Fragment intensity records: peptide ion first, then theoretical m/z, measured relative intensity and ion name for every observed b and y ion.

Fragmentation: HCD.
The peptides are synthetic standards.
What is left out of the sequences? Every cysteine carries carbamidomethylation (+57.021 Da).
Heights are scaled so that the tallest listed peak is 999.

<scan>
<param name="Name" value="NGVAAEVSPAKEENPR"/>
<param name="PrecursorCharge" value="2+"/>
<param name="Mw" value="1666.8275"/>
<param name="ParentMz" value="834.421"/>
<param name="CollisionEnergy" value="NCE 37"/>
<peaks>
<peak mz="172.07" intensity="699" assignment="b2+"/>
<peak mz="175.12" intensity="120" assignment="y1+"/>
<peak mz="271.14" intensity="859" assignment="b3+"/>
<peak mz="272.17" intensity="220" assignment="y2+"/>
<peak mz="342.18" intensity="160" assignment="b4+"/>
<peak mz="386.21" intensity="190" assignment="y3+"/>
<peak mz="514.26" intensity="210" assignment="y9++"/>
<peak mz="515.26" intensity="220" assignment="y4+"/>
<peak mz="644.30" intensity="90" assignment="y5+"/>
<peak mz="772.39" intensity="130" assignment="y6+"/>
<peak mz="843.43" intensity="160" assignment="y7+"/>
<peak mz="940.48" intensity="999" assignment="y8+"/>
<peak mz="1027.52" intensity="959" assignment="y9+"/>
<peak mz="1126.59" intensity="579" assignment="y10+"/>
<peak mz="1255.63" intensity="410" assignment="y11+"/>
<peak mz="1326.66" intensity="500" assignment="y12+"/>
<peak mz="1397.70" intensity="569" assignment="y13+"/>
</peaks>
</scan>

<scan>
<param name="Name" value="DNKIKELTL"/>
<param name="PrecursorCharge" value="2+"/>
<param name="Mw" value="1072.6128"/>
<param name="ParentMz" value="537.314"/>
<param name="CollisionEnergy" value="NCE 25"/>
<peaks>
<peak mz="132.10" intensity="190" assignment="y1+"/>
<peak mz="230.08" intensity="160" assignment="b2+"/>
<peak mz="233.15" intensity="509" assignment="y2+"/>
<peak mz="346.23" intensity="30" assignment="y3+"/>
<peak mz="358.17" intensity="130" assignment="b3+"/>
<peak mz="421.24" intensity="60" assignment="b7++"/>
<peak mz="422.78" intensity="230" assignment="y7++"/>
<peak mz="471.26" intensity="250" assignment="b4+"/>
<peak mz="471.77" intensity="509" assignment="b8++"/>
<peak mz="475.28" intensity="40" assignment="y4+"/>
<peak mz="479.80" intensity="999" assignment="y8++"/>
<peak mz="599.35" intensity="50" assignment="b5+"/>
<peak mz="603.37" intensity="310" assignment="y5+"/>
<peak mz="716.46" intensity="490" assignment="y6+"/>
<peak mz="728.39" intensity="80" assignment="b6+"/>
<peak mz="841.48" intensity="360" assignment="b7+"/>
<peak mz="844.55" intensity="180" assignment="y7+"/>
<peak mz="942.53" intensity="130" assignment="b8+"/>
</peaks>
</scan>

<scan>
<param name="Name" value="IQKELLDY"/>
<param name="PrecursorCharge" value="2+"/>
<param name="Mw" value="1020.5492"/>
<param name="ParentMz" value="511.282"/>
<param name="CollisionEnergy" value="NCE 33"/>
<peaks>
<peak mz="182.08" intensity="999" assignment="y1+"/>
<peak mz="242.15" intensity="300" assignment="b2+"/>
<peak mz="297.11" intensity="649" assignment="y2+"/>
<peak mz="306.69" intensity="20" assignment="b5++"/>
<peak mz="370.24" intensity="40" assignment="b3+"/>
<peak mz="410.19" intensity="40" assignment="y3+"/>
<peak mz="420.74" intensity="90" assignment="b7++"/>
<peak mz="499.29" intensity="240" assignment="b4+"/>
<peak mz="612.37" intensity="330" assignment="b5+"/>
<peak mz="652.32" intensity="20" assignment="y5+"/>
<peak mz="725.46" intensity="130" assignment="b6+"/>
<peak mz="780.41" intensity="529" assignment="y6+"/>
<peak mz="840.48" intensity="130" assignment="b7+"/>
<peak mz="908.47" intensity="230" assignment="y7+"/>
</peaks>
</scan>

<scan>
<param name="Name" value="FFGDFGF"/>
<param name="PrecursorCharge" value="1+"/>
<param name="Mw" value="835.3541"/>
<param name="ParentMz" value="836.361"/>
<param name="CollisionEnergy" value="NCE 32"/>
<peaks>
<peak mz="166.09" intensity="240" assignment="y1+"/>
<peak mz="223.11" intensity="480" assignment="y2+"/>
<peak mz="295.14" intensity="999" assignment="b2+"/>
<peak mz="352.17" intensity="609" assignment="b3+"/>
<peak mz="370.18" intensity="420" assignment="y3+"/>
<peak mz="467.19" intensity="929" assignment="b4+"/>
<peak mz="671.28" intensity="70" assignment="b6+"/>
</peaks>
</scan>

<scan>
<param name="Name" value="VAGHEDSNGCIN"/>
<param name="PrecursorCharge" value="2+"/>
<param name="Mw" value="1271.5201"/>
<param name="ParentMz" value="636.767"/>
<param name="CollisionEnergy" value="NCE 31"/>
<peaks>
<peak mz="133.06" intensity="799" assignment="y1+"/>
<peak mz="171.11" intensity="60" assignment="b2+"/>
<peak mz="228.13" intensity="20" assignment="b3+"/>
<peak mz="246.14" intensity="509" assignment="y2+"/>
<peak mz="365.19" intensity="80" assignment="b4+"/>
<peak mz="405.67" intensity="70" assignment="b8++"/>
<peak mz="406.18" intensity="80" assignment="y3+"/>
<peak mz="434.18" intensity="500" assignment="b9++"/>
<peak mz="463.20" intensity="30" assignment="y4+"/>
<peak mz="494.24" intensity="120" assignment="b5+"/>
<peak mz="514.20" intensity="130" assignment="b10++"/>
<peak mz="570.74" intensity="20" assignment="b11++"/>
<peak mz="609.26" intensity="130" assignment="b6+"/>
<peak mz="696.29" intensity="90" assignment="b7+"/>
<peak mz="810.34" intensity="160" assignment="b8+"/>
<peak mz="867.36" intensity="400" assignment="b9+"/>
<peak mz="1027.39" intensity="999" assignment="b10+"/>
<peak mz="1102.42" intensity="20" assignment="y10+"/>
<peak mz="1140.47" intensity="180" assignment="b11+"/>
</peaks>
</scan>

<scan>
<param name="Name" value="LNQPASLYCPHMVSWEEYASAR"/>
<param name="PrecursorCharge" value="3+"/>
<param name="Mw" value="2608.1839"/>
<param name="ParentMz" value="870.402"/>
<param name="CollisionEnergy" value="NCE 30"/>
<peaks>
<peak mz="175.12" intensity="110" assignment="y1+"/>
<peak mz="228.13" intensity="539" assignment="b2+"/>
<peak mz="246.16" intensity="20" assignment="y2+"/>
<peak mz="333.19" intensity="40" assignment="y3+"/>
<peak mz="356.19" intensity="320" assignment="b3+"/>
<peak mz="404.23" intensity="40" assignment="y4+"/>
<peak mz="567.29" intensity="150" assignment="y5+"/>
<peak mz="696.33" intensity="180" assignment="y6+"/>
<peak mz="733.33" intensity="260" assignment="y12++"/>
<peak mz="781.86" intensity="310" assignment="y13++"/>
<peak mz="825.37" intensity="140" assignment="y7+"/>
<peak mz="861.87" intensity="180" assignment="y14++"/>
<peak mz="943.40" intensity="280" assignment="y15++"/>
<peak mz="999.95" intensity="110" assignment="y16++"/>
<peak mz="1011.45" intensity="130" assignment="y8+"/>
<peak mz="1043.46" intensity="190" assignment="y17++"/>
<peak mz="1078.98" intensity="180" assignment="y18++"/>
<peak mz="1098.49" intensity="529" assignment="y9+"/>
<peak mz="1127.51" intensity="999" assignment="y19++"/>
<peak mz="1197.55" intensity="380" assignment="y10+"/>
<peak mz="1328.59" intensity="190" assignment="y11+"/>
<peak mz="1465.65" intensity="60" assignment="y12+"/>
<peak mz="1562.71" intensity="350" assignment="y13+"/>
<peak mz="1722.74" intensity="30" assignment="y14+"/>
</peaks>
</scan>

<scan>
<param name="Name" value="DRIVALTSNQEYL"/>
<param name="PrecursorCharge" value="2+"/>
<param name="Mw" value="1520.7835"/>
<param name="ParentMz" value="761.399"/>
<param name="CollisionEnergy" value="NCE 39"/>
<peaks>
<peak mz="132.10" intensity="190" assignment="y1+"/>
<peak mz="272.14" intensity="310" assignment="b2+"/>
<peak mz="295.17" intensity="480" assignment="y2+"/>
<peak mz="334.71" intensity="30" assignment="b6++"/>
<peak mz="385.22" intensity="180" assignment="b3+"/>
<peak mz="484.29" intensity="430" assignment="b4+"/>
<peak mz="485.77" intensity="40" assignment="b9++"/>
<peak mz="549.80" intensity="110" assignment="b10++"/>
<peak mz="555.32" intensity="789" assignment="b5+"/>
<peak mz="614.32" intensity="40" assignment="b11++"/>
<peak mz="668.41" intensity="999" assignment="b6+"/>
<peak mz="769.46" intensity="350" assignment="b7+"/>
<peak mz="856.49" intensity="320" assignment="b8+"/>
<peak mz="970.53" intensity="390" assignment="b9+"/>
<peak mz="1098.59" intensity="190" assignment="b10+"/>
<peak mz="1227.63" intensity="320" assignment="b11+"/>
</peaks>
</scan>

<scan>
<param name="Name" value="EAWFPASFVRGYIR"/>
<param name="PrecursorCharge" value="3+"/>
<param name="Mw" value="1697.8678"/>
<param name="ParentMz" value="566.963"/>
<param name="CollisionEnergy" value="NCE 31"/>
<peaks>
<peak mz="175.12" intensity="30" assignment="y1+"/>
<peak mz="201.09" intensity="10" assignment="b2+"/>
<peak mz="387.17" intensity="30" assignment="b3+"/>
<peak mz="499.28" intensity="30" assignment="y8++"/>
<peak mz="534.80" intensity="50" assignment="y9++"/>
<peak mz="583.33" intensity="999" assignment="y10++"/>
<peak mz="656.86" intensity="300" assignment="y11++"/>
<peak mz="749.90" intensity="160" assignment="y12++"/>
<peak mz="785.42" intensity="20" assignment="y13++"/>
</peaks>
</scan>

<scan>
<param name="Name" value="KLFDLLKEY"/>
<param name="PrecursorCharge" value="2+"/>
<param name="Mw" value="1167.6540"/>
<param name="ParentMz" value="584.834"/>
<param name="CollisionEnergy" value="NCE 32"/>
<peaks>
<peak mz="182.08" intensity="533" assignment="y1+"/>
<peak mz="242.19" intensity="566" assignment="b2+"/>
<peak mz="311.12" intensity="166" assignment="y2+"/>
<peak mz="389.25" intensity="133" assignment="b3+"/>
<peak mz="439.22" intensity="832" assignment="y3+"/>
<peak mz="494.30" intensity="566" assignment="b8++"/>
<peak mz="504.28" intensity="333" assignment="b4+"/>
<peak mz="552.30" intensity="233" assignment="y4+"/>
<peak mz="617.37" intensity="500" assignment="b5+"/>
<peak mz="665.39" intensity="200" assignment="y5+"/>
<peak mz="730.45" intensity="999" assignment="b6+"/>
<peak mz="780.41" intensity="200" assignment="y6+"/>
<peak mz="858.54" intensity="366" assignment="b7+"/>
<peak mz="927.48" intensity="699" assignment="y7+"/>
<peak mz="987.59" intensity="100" assignment="b8+"/>
<peak mz="1040.57" intensity="266" assignment="y8+"/>
</peaks>
</scan>